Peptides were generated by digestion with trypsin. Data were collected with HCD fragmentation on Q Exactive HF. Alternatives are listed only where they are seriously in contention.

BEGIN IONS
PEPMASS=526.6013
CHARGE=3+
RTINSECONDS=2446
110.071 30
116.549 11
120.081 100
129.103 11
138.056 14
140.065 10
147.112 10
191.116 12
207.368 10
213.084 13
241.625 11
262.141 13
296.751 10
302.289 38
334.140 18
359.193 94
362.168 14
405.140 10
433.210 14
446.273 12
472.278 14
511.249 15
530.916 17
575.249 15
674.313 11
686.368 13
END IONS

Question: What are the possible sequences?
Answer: AM(+15.99)GAEVVAFDVIPDK 99%

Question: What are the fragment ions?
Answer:
immonium F	120.081
y1-H2O	129.103
y1	147.112
y2	262.141
internal AFD	334.140
y3	359.193
internal FDV	362.168
internal VAFD	433.210
y4	472.278
b6-CH4SO	511.249
b6	575.249
b7	674.313
y6	686.368

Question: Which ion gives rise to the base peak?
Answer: It is immonium F at m/z 120.081: the immonium ion of phenylalanine.

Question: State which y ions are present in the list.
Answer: y1, y2, y3, y4 and y6.

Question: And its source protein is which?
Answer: Uncharacterized protein (G6F64_001870, A0A9P6XHF3, Rhizopus oryzae), residues 200 to 214 (other genes whose proteins hold it: 2).